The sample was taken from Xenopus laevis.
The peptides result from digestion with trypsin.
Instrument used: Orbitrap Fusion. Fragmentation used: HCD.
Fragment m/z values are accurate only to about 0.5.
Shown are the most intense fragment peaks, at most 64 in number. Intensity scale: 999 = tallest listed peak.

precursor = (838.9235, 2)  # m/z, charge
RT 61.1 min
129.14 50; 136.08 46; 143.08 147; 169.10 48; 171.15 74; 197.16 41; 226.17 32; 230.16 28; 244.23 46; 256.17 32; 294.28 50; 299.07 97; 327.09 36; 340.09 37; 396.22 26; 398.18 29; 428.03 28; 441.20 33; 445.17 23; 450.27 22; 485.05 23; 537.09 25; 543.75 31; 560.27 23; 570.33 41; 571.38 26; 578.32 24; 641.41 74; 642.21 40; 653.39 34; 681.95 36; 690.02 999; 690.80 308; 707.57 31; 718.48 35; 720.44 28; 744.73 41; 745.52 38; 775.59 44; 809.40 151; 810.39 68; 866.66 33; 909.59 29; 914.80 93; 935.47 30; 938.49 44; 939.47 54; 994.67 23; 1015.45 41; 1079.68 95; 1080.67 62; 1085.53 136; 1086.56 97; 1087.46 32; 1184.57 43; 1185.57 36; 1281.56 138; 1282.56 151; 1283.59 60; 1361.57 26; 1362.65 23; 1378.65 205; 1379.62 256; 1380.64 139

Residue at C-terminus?
R, that is, arginine.

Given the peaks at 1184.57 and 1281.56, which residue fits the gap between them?
Spacing 96.99 -> proline (P), residue mass 97.05.

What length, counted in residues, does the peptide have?
15 residues in total.

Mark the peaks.
136.08 -> imm. Y; 143.08 -> a2; 171.15 -> b2; 244.23 -> y2-H2O; 299.07 -> b3; 396.22 -> b4; 641.41 -> y11++; 653.39 -> y5; 690.02 -> y12++; 809.40 -> y7; 938.49 -> y8; 1085.53 -> y9; 1086.56 -> y9 isotope; 1184.57 -> y10; 1185.57 -> y10 isotope; 1281.56 -> y11; 1361.57 -> y12-NH3; 1362.65 -> y12-NH3 isotope; 1378.65 -> y12

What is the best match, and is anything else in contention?
GLQPPVFEGVYNNSR [very high]